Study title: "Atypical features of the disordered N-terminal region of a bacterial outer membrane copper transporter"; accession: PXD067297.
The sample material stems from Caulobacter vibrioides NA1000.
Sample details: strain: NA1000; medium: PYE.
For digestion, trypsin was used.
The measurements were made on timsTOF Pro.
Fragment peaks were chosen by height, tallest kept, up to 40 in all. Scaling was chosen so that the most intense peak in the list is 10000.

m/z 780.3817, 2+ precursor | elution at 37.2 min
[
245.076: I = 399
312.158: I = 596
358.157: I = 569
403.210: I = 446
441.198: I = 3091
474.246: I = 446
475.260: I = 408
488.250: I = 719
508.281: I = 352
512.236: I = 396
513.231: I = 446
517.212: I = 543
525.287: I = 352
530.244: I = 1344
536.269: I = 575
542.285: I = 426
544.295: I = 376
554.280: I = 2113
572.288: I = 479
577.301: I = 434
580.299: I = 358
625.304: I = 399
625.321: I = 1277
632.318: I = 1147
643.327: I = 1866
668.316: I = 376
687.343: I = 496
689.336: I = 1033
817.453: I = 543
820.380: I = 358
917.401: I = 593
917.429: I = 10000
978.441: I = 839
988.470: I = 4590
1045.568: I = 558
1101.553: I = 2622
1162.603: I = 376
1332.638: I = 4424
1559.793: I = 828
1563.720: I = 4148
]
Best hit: EDLTIAPMGGTAPMR [secure]
PTMs: none
Calculated mass: 1558.7483 Da
Bonds covered: 10 of 14
Source protein: Aspartyl protease (CCNA_03098, A0A0H3CDY0)
Position in protein: 29-43
Organism: Caulobacter vibrioides
Measured neutral mass: 1558.749 Da
Fragment assignments:
b2	245.08
b3	358.16
y3	403.21
b4-H2O	441.20
y4	474.25
a5	544.30
b5-H2O	554.28
b5	572.29
b6-H2O	625.32
y6	632.32
b6	643.33
y7	689.34
y8	820.38
y9	917.43
y10	988.47
y11	1101.55